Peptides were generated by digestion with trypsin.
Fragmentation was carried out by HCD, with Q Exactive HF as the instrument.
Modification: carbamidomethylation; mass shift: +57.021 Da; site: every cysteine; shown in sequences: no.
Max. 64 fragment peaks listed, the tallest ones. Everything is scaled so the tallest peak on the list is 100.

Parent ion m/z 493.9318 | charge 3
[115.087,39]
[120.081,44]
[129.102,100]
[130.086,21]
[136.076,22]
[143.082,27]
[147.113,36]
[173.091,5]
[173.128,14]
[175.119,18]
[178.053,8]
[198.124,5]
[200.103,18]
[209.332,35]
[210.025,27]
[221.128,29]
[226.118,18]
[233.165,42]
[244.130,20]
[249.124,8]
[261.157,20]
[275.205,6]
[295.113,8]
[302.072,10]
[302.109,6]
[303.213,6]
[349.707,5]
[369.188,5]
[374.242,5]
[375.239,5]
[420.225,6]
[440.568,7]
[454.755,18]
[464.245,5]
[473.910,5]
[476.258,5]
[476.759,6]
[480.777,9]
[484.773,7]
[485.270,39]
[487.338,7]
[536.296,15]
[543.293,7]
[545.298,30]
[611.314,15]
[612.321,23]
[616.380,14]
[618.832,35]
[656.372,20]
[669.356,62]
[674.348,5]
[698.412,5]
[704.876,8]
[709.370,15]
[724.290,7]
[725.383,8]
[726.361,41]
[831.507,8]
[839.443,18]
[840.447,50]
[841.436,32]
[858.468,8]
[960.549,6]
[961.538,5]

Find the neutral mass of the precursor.
Take the m/z, subtract 1.00728, multiply what remains by 3, and you get 1478.774 Da.

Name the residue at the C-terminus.
Arginine, i.e. R.

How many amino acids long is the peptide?
The peptide has 13 residues.

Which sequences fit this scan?
AATFEESKEALKR 99%

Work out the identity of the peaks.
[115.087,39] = a2
[120.081,44] = immonium F
[129.102,100] = n/a
[130.086,21] = n/a
[136.076,22] = n/a
[143.082,27] = b2
[147.113,36] = n/a
[173.091,5] = n/a
[173.128,14] = n/a
[175.119,18] = y1
[178.053,8] = n/a
[198.124,5] = n/a
[200.103,18] = n/a
[209.332,35] = n/a
[210.025,27] = n/a
[221.128,29] = n/a
[226.118,18] = b3-H2O
[233.165,42] = n/a
[244.130,20] = b3
[249.124,8] = n/a
[261.157,20] = n/a
[275.205,6] = n/a
[295.113,8] = n/a
[302.072,10] = n/a
[302.109,6] = n/a
[303.213,6] = y2
[349.707,5] = n/a
[369.188,5] = n/a
[374.242,5] = n/a
[375.239,5] = n/a
[420.225,6] = n/a
[440.568,7] = n/a
[454.755,18] = n/a
[464.245,5] = n/a
[473.910,5] = n/a
[476.258,5] = n/a
[476.759,6] = n/a
[480.777,9] = y8(2+)
[484.773,7] = n/a
[485.270,39] = n/a
[487.338,7] = y4
[536.296,15] = y9-H2O(2+)
[543.293,7] = n/a
[545.298,30] = y9(2+)
[611.314,15] = n/a
[612.321,23] = n/a
[616.380,14] = y5
[618.832,35] = y10(2+)
[656.372,20] = n/a
[669.356,62] = y11(2+)
[674.348,5] = n/a
[698.412,5] = n/a
[704.876,8] = y12(2+)
[709.370,15] = n/a
[724.290,7] = n/a
[725.383,8] = n/a
[726.361,41] = n/a
[831.507,8] = y7
[839.443,18] = n/a
[840.447,50] = n/a
[841.436,32] = n/a
[858.468,8] = n/a
[960.549,6] = y8
[961.538,5] = n/a

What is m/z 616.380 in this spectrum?
For m/z 616.380, the assignment is y5: the last 5 residues (EALKR), charge 1+.

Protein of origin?
ATP-dependent zinc metalloprotease FtsH (ftsH, A0A3Q8CU76, Liquorilactobacillus nagelii), residues 643 to 655; the same sequence is also encoded elsewhere (other genes: 1).